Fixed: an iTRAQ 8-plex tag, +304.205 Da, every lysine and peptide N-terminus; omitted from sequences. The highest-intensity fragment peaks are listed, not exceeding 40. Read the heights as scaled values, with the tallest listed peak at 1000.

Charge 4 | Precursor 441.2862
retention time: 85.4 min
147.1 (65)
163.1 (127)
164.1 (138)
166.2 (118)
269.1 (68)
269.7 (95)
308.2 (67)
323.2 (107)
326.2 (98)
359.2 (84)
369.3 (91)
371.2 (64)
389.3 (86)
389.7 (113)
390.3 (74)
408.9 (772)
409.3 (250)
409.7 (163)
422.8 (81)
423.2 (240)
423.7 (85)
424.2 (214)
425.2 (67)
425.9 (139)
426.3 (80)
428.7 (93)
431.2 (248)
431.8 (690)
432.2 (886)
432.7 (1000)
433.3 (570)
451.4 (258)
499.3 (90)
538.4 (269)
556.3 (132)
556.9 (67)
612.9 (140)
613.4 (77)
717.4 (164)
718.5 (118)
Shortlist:
  KLFNLSK | 0.90
Calculated mass: 1761.1281 Da | Precursor error: -7.0 ppm | Share of listed intensity explained: 16% | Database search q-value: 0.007 | Protein match: Small ribosomal subunit protein eS6 (RPS6, P62753) | Neutral mass: 1761.116 Da | Stretches of unproven order: none
Matched peaks: y2++ (269.7), y3++ (326.2), b1++ (369.3), b2++ (425.9), y1 (451.4), b3++ (499.3), y2 (538.4), b4++ (556.3), b5++ (612.9)

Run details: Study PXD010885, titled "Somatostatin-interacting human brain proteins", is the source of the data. Source organism: Homo sapiens. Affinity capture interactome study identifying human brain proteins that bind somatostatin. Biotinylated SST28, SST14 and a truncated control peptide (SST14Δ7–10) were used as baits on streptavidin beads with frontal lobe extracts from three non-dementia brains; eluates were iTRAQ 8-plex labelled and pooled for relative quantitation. Sample conditions: material: brain frontal lobe extract; clinical group: non-dementia postmortem; extract: streptavidin affinity capture eluate with biotinylated somatostatin peptide baits; mixed baits: SST28, SST14, SST14Δ7–10 control. Enzymatic digestion was performed using trypsin. Mass spectrometer Orbitrap Fusion ETD, fragmentation CID. Fragments were measured at unit resolution, so match them within 0.5 m/z.